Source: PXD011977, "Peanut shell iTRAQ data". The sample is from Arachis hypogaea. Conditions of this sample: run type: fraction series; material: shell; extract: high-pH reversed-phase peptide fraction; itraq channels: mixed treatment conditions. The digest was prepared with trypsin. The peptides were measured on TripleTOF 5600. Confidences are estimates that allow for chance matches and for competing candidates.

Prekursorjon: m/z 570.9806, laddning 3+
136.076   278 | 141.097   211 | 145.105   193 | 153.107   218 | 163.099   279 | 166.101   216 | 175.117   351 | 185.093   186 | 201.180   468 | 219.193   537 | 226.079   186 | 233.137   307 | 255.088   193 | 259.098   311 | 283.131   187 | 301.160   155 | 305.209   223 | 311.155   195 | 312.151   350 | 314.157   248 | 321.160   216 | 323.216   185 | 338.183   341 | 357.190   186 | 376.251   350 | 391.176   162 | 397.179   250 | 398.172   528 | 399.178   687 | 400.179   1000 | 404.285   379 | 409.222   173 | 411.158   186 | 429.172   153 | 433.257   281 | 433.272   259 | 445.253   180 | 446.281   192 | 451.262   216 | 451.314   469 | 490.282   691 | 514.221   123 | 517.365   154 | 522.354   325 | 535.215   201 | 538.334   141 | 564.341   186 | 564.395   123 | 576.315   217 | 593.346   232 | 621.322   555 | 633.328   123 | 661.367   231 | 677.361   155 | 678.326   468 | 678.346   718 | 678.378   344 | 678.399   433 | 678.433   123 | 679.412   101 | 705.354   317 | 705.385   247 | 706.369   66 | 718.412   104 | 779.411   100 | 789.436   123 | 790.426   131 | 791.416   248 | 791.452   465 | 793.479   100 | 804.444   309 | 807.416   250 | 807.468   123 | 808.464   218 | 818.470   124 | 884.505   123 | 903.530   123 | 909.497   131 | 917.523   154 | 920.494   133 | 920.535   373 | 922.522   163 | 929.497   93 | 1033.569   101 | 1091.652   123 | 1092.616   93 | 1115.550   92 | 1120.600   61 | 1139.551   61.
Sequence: (itraq8)-QGMGLLENLLYR - very high
Mods: an iTRAQ 8-plex tag on the N-terminus
Calculated mass: 1709.9441 Da
Bonds covered: 9 of 11
Precursor neutral mass: 1709.920 Da
Order not shown by the fragments: G2-M3, L6-E7
Peak annotations:
- 175.117: y1+
- 338.183: y2+
- 451.262: y3+
- 564.341: y4+
- 678.399: y5+
- 920.535: y7+
- 433.272: b1+
- 621.322: b3+
- 678.346: b4+
- 791.452: b5+
- 1033.569: b7+
- 321.160: y2-NH3+
- 433.257: y3-H2O+
- 661.367: y5-NH3+
- 789.436: y6-H2O+
- 593.346: a3+
- 136.076: immonium Y